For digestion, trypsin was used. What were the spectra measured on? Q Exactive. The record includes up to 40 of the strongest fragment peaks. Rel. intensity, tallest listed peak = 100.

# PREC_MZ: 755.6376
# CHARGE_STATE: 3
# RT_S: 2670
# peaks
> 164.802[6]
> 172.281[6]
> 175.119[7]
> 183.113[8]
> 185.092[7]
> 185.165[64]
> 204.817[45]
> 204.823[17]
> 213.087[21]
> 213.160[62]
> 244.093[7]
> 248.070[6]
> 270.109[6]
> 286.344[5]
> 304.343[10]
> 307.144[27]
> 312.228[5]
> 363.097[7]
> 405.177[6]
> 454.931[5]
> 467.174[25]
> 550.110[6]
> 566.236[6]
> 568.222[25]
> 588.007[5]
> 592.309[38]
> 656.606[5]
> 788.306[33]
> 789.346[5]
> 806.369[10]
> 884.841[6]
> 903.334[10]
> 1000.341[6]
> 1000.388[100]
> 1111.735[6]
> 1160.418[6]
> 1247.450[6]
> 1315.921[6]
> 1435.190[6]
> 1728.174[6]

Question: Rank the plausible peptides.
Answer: VIVC(+57.02)SDDQTSC(+57.02)PDGYTC(+57.02)C(+57.02)K
Est. probability: 99%
Runners-up: none found

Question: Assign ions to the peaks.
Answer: 307.14 is y2 +C(+57.02)K, 467.17 is y3 +C(+57.02), 568.22 is y4 +T, 788.31 is y6 +GY, 903.33 is y7 +D, 1000.39 is y8 +P, 1160.42 is y9 +C(+57.02), 1247.45 is y10 +S, 213.16 is b2 +VI, 312.23 is b3 +V, 789.35 is b7, 185.17 is a2, 185.09 is internal-PD-CO, 213.09 is internal-PD, 244.09 is internal-DQ, 248.07 is internal-C(+57.02)S, 270.11 is internal-PDG, 363.10 is internal-C(+57.02)SD